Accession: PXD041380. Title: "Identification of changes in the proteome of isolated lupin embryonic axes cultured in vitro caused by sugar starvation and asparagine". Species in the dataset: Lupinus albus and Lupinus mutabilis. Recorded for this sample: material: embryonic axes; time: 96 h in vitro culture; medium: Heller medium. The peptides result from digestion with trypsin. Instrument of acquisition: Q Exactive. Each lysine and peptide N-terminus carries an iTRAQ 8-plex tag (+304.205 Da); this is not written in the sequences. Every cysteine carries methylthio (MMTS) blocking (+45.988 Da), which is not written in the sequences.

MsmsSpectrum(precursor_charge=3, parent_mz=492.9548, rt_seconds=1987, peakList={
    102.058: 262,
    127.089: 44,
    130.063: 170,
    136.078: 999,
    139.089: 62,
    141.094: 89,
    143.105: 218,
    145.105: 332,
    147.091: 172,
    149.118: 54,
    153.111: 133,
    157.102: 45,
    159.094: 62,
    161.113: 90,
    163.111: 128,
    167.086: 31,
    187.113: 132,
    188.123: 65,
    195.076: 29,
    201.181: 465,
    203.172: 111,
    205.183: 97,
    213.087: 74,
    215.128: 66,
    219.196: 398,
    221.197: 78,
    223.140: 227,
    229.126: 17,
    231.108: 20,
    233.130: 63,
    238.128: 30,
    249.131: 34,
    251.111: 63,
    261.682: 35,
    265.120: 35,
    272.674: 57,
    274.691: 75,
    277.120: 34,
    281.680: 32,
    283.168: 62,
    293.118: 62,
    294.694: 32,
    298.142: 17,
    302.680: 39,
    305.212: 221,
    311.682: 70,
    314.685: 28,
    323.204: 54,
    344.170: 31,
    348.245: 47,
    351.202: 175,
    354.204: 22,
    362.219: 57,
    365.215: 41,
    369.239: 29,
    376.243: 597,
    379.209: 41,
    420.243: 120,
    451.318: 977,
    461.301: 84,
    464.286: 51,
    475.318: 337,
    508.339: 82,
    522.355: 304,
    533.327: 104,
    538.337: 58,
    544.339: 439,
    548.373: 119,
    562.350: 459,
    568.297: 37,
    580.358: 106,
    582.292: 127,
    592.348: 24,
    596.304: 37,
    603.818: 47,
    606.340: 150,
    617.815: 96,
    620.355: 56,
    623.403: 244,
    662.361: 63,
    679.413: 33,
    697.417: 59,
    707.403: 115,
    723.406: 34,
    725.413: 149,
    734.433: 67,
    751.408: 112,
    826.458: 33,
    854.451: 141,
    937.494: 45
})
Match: AVSYETAK
Match confidence: near certain
PTMs: only the fixed ones
Formula: C52[13C]14H109N15[15N]2O20
Calculated mass: 1475.8445 Da
Error: -1.3 ppm
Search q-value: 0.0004
Residues whose order the peaks leave open: A1-V2
What each peak is: {"y1": 451.318, "y2": 522.355, "y2++": 261.682, "y3": 623.403, "b2": 475.318, "b3": 562.350, "b4": 725.413, "b5": 854.451, "y4-H2O": 734.433, "b3-H2O": 544.339, "b4-H2O": 707.403, "b6-H2O": 937.494, "a4": 697.417, "a5": 826.458, "Y immonium": 136.078, "intact tag": 305.212}